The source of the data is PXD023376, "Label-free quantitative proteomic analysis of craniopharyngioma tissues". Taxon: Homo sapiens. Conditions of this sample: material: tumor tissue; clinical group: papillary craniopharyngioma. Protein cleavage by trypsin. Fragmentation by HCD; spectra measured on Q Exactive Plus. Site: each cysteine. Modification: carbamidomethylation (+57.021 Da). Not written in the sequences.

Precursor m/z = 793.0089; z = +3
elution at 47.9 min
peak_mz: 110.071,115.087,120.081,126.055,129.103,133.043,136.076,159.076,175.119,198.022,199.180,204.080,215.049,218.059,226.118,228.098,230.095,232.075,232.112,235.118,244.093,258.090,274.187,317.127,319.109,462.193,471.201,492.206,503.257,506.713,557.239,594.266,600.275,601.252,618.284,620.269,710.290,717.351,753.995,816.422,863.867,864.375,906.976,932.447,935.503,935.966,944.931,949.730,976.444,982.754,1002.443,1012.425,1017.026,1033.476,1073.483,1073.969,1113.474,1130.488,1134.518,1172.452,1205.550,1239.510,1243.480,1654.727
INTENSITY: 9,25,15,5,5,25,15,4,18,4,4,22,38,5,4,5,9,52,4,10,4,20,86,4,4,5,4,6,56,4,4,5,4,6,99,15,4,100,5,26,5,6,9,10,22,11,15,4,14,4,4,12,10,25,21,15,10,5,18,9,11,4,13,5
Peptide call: ACPCPHTNSFATGCVVN(deam)GGDVR
How sure: 99%
Mods: deamidation on N17 | Calculated monoisotopic mass: 2376.0045 Da | Precursor error: +0.1 ppm | Bonds covered: 13 of 21 | Neutral mass: 2376.005 Da
Identified fragments: 175.119 = y1, 274.187 = y2, 503.257 = y5, 618.284 = y6, 717.351 = y7, 816.422 = y8, 976.444 = y9, 1033.476 = y10, 1134.518 = y11, 1205.550 = y12, 1654.727 = y16, 944.931 = y18²⁺, 1073.483 = y20²⁺, 232.075 = b2, 1172.452 = b10, 1243.480 = b11, 600.275 = y6-H2O, 601.252 = y6-NH3, 204.080 = a2, 159.076 = int. TG, 218.059 = int. GC, 230.095 = int. CP-CO, 235.118 = int. PH, 258.090 = int. CP, 317.127 = int. GCV, 319.109 = int. TGC, 110.071 = imm(H), 120.081 = imm(F), 133.043 = imm(C(cam))